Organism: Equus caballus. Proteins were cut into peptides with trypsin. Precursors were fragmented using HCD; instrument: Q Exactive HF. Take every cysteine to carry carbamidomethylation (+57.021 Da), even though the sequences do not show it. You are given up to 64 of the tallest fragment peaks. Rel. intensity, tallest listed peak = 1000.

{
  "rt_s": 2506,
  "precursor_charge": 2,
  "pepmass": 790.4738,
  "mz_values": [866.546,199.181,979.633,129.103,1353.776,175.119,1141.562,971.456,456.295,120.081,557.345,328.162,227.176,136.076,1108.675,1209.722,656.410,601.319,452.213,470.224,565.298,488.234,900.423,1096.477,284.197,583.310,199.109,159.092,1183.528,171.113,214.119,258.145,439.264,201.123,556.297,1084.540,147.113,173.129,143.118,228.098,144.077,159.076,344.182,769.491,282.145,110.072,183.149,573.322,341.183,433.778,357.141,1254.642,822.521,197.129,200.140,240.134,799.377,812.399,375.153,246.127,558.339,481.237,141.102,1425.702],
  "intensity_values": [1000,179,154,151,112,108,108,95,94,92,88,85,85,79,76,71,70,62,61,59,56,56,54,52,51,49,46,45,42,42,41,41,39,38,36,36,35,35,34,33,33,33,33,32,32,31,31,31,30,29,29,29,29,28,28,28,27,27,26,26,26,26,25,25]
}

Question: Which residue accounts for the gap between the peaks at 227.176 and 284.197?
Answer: Subtraction gives 57.021, which matches the residue mass of glycine (G) (57.021).

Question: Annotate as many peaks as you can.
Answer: 175.12: y1; 456.30: y4; 557.35: y5; 656.41: y6; 769.49: y7; 866.55: y8; 433.78: y8(2+); 979.63: y9; 1108.68: y10; 1209.72: y11; 1353.78: y13; 227.18: b2; 284.20: b3; 601.32: b6; 439.26: y4-NH3; 583.31: b6-H2O; 199.18: a2; 573.32: a6; 143.12: internal-LG-CO; 171.11: internal-LG; 173.13: internal-VT-CO; 199.11: internal-TP; 201.12: internal-VT; 240.13: internal-LGS-H2O; 258.15: internal-LGS; 344.18: internal-TEL; 375.15: internal-GSTE

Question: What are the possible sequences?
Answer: LLGSTELPIVTPALR
Match confidence: 99%
Lower-ranked matches: none found

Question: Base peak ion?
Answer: m/z 866.546 corresponds to y8, i.e. the last 8 residues (PIVTPALR), charge 1+.

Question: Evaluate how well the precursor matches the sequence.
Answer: That is an error of -0.9 ppm, since the calculated m/z is 790.4745.